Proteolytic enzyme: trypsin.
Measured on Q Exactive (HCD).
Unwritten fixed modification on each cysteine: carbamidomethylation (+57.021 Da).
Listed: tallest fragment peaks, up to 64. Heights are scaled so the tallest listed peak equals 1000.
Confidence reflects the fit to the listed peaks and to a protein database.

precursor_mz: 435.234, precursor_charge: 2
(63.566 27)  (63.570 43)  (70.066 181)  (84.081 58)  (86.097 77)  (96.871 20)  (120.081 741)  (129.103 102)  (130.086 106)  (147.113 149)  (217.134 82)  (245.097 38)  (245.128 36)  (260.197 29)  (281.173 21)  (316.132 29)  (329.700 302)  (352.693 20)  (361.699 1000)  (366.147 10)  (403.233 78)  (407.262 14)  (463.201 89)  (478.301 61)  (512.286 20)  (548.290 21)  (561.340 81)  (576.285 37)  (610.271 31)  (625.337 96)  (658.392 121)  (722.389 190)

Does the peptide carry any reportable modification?
Yes, the peptide is modified: oxidation on M3.

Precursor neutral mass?
868.453 Da, calculated as (m/z − 1.00728) × 2.

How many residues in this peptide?
Length: 7 residues.

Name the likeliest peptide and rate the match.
{"FPM[+15.9949]AFIK": "almost certain"}

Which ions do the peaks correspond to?
70.066 (immonium P), 84.081 (immonium K-NH3), 86.097 (immonium L/I), 120.081 (immonium F), 129.103 (y1-H2O), 130.086 (y1-NH3), 147.113 (y1), 217.134 (a2), 245.097 (PM[+15.9949] internal), 245.128 (b2), 260.197 (y2), 316.132 (PM[+15.9949]A internal), 329.700 (y6-CH4SO++), 361.699 (y6++), 366.147 (M[+15.9949]AF internal), 403.233 (p-CH4SO++), 407.262 (y3), 463.201 (b4), 478.301 (y4), 561.340 (y5-CH4SO), 576.285 (PM[+15.9949]AFI internal), 610.271 (b5), 625.337 (y5), 658.392 (y6-CH4SO), 722.389 (y6)

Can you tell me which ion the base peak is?
What appears at m/z 361.699 is y6++, namely the last 6 residues (PMAFIK), charge 2+.

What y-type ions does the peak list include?
y1, y2, y3, y4, y5 and y6.

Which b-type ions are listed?
b2, b4 and b5.